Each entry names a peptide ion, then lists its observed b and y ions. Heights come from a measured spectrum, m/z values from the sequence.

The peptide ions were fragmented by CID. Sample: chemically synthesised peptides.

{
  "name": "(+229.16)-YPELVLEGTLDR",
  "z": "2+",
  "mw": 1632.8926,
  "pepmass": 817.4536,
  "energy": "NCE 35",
  "ms2": [[393.234, 51, "b1"], [490.286, 3, "b2"], [504.278, 1, "y4"], [508.293, 1, "y9(2+)"], [561.299, 34, "y5"], [572.814, 2, "y10(2+)"], [619.329, 18, "b3"], [621.340, 2, "y11(2+)"], [690.342, 6, "y6"], [732.413, 14, "b4"], [803.426, 14, "y7"], [831.481, 17, "b5"], [902.494, 7, "y8"], [944.565, 13, "b6"], [1015.578, 15, "y9"], [1073.608, 26, "b7"], [1130.630, 3, "b8"], [1144.621, 4, "y10"], [1231.677, 3, "b9"], [1241.674, 100, "y11"], [1344.761, 1, "b10"], [1459.788, 16, "b11"]]
}

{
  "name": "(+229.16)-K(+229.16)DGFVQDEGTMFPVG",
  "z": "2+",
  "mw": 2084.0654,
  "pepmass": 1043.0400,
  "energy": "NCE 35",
  "ms2": [[419.229, 2, "y4"], [587.428, 2, "b1"], [624.853, 24, "b7(2+)"], [689.374, 7, "b8(2+)"], [702.455, 14, "b2"], [717.885, 3, "b9(2+)"], [759.477, 15, "b3"], [768.409, 16, "b10(2+)"], [833.929, 48, "b11(2+)"], [837.381, 1, "y8"], [906.545, 4, "b4"], [907.463, 100, "b12(2+)"], [955.990, 5, "b13(2+)"], [1005.613, 25, "b5"], [1133.672, 3, "b6"], [1248.699, 10, "b7"], [1377.741, 3, "b8"], [1383.625, 1, "y13"], [1434.763, 1, "b9"], [1535.811, 1, "b10"], [1666.851, 4, "b11"], [1813.919, 7, "b12"]]
}

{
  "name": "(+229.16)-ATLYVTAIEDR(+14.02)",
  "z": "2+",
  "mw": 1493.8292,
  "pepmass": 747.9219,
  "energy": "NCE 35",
  "ms2": [[301.207, 43, "b1"], [304.162, 31, "y2"], [359.690, 5, "y6(2+)"], [402.255, 57, "b2"], [433.204, 7, "y3"], [490.756, 1, "y8(2+)"], [515.339, 72, "b3"], [546.288, 11, "y4"], [547.298, 7, "y9(2+)"], [617.325, 24, "y5"], [678.402, 100, "b4"], [718.373, 64, "y6"], [777.471, 77, "b5"], [817.441, 56, "y7"], [878.518, 38, "b6"], [949.556, 58, "b7"], [980.505, 92, "y8"], [1062.640, 40, "b8"], [1093.589, 41, "y9"], [1191.682, 40, "b9"], [1194.636, 69, "y10"], [1306.709, 93, "b10"]]
}

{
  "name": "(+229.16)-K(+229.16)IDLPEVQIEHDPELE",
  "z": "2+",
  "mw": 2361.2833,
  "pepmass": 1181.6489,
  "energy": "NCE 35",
  "ms2": [[487.240, 3, "y4"], [587.428, 5, "b1"], [691.426, 10, "b8(2+)"], [700.512, 3, "b2"], [717.841, 1, "y12(2+)"], [739.326, 5, "y6"], [747.968, 6, "b9(2+)"], [812.490, 8, "b10(2+)"], [815.539, 36, "b3"], [868.368, 2, "y7"], [881.019, 6, "b11(2+)"], [928.623, 12, "b4"], [938.533, 100, "b12(2+)"], [981.452, 3, "y8"], [987.059, 1, "b13(2+)"], [1025.676, 1, "b5"], [1051.580, 17, "b14(2+)"], [1108.122, 12, "b15(2+)"], [1109.511, 2, "y9"], [1154.719, 6, "b6"], [1208.579, 2, "y10"], [1253.787, 7, "b7"], [1381.846, 8, "b8"], [1434.675, 4, "y12"], [1494.930, 8, "b9"], [1547.759, 11, "y13"], [1623.972, 9, "b10"], [1761.031, 2, "b11"], [1876.058, 3, "b12"]]
}

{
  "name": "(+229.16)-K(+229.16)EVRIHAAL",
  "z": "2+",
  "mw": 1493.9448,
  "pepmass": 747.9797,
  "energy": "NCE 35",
  "ms2": [[411.235, 5, "y4"], [486.324, 12, "b4(2+)"], [524.319, 11, "y5"], [542.866, 6, "b5(2+)"], [587.428, 20, "b1"], [611.395, 56, "b6(2+)"], [646.914, 56, "b7(2+)"], [680.420, 8, "y6"], [682.432, 100, "b8(2+)"], [716.471, 93, "b2"], [779.489, 62, "y7"], [815.539, 6, "b3"], [908.531, 10, "y8"], [971.640, 7, "b4"], [1084.724, 5, "b5"]]
}

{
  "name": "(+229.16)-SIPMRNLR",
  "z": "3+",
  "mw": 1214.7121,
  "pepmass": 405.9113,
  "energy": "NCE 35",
  "ms2": [[175.119, 28, "y1"], [201.627, 13, "y3(2+)"], [279.677, 3, "y4(2+)"], [288.203, 10, "y2"], [317.202, 30, "b1"], [345.197, 4, "y5(2+)"], [393.724, 15, "y6(2+)"], [407.744, 10, "b5(2+)"], [430.286, 100, "b2"], [450.266, 5, "y7(2+)"], [464.765, 33, "b6(2+)"], [521.307, 50, "b7(2+)"], [527.339, 2, "b3"], [558.347, 6, "y4"], [658.380, 9, "b4"], [786.440, 2, "y6"]]
}

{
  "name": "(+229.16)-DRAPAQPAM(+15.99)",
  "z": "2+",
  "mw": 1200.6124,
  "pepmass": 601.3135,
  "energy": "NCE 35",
  "ms2": [[237.090, 7, "y2"], [334.143, 36, "y3"], [335.198, 8, "b4(2+)"], [345.197, 21, "b1"], [370.716, 3, "b5(2+)"], [434.746, 47, "b6(2+)"], [462.202, 2, "y4"], [483.272, 25, "b7(2+)"], [501.298, 12, "b2"], [518.790, 100, "b8(2+)"], [533.239, 2, "y5"], [572.335, 17, "b3"], [630.292, 7, "y6"], [701.329, 6, "y7"], [740.425, 12, "b5"], [857.430, 16, "y8"], [868.484, 85, "b6"], [1036.574, 13, "b8"]]
}

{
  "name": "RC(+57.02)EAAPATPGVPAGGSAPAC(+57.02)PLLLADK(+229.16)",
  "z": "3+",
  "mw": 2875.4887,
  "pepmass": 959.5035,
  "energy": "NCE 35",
  "ms2": [[343.158, 5, "b6(2+)"], [376.276, 15, "y1"], [378.677, 2, "b7(2+)"], [429.200, 5, "b8(2+)"], [491.303, 10, "y2"], [499.826, 2, "y7(2+)"], [517.219, 2, "b4"], [555.772, 5, "b11(2+)"], [562.340, 22, "y3"], [579.841, 8, "y8(2+)"], [588.256, 22, "b5"], [604.298, 2, "b12(2+)"], [639.817, 2, "b13(2+)"], [663.886, 38, "y10(2+)"], [675.424, 15, "y4"], [696.838, 2, "b15(2+)"], [699.405, 5, "y11(2+)"], [740.354, 5, "b16(2+)"], [756.346, 12, "b7"], [771.432, 8, "y13(2+)"], [775.873, 30, "b17(2+)"], [788.508, 8, "y5"], [799.942, 5, "y14(2+)"], [824.399, 10, "b18(2+)"], [835.461, 2, "y15(2+)"], [857.393, 48, "b8"], [859.918, 5, "b19(2+)"], [883.987, 100, "y16(2+)"], [901.592, 8, "y6"], [933.521, 62, "y17(2+)"], [939.933, 45, "b20(2+)"], [998.645, 30, "y7"], [1010.559, 75, "y19(2+)"], [1011.468, 45, "b10"], [1045.001, 8, "b22(2+)"], [1061.082, 12, "y20(2+)"], [1096.601, 5, "y21(2+)"], [1101.543, 25, "b23(2+)"], [1110.536, 60, "b11"], [1145.127, 40, "y22(2+)"], [1158.085, 10, "b24(2+)"], [1158.675, 27, "y8"], [1180.646, 2, "y23(2+)"], [1193.604, 12, "b25(2+)"], [1207.589, 2, "b12"], [1216.164, 5, "y24(2+)"], [1229.713, 5, "y9"], [1251.117, 10, "b26(2+)"], [1278.626, 5, "b13"], [1280.686, 2, "y25(2+)"], [1326.765, 50, "y10"], [1335.647, 2, "b14"], [1360.701, 22, "y26(2+)"], [1397.802, 5, "y11"], [1479.701, 5, "b16"], [1484.834, 2, "y12"], [1550.738, 20, "b17"], [1766.967, 10, "y16"]]
}

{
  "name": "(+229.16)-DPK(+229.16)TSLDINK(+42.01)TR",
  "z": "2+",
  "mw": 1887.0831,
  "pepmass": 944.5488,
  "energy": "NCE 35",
  "ms2": [[345.197, 4, "b1"], [673.399, 13, "y5"], [772.454, 100, "y11(2+)"], [788.426, 1, "y6"], [857.493, 1, "b11(2+)"], [901.510, 2, "y7"], [988.542, 1, "y8"], [1089.590, 1, "y9"], [1215.698, 7, "b7"], [1543.901, 5, "y11"]]
}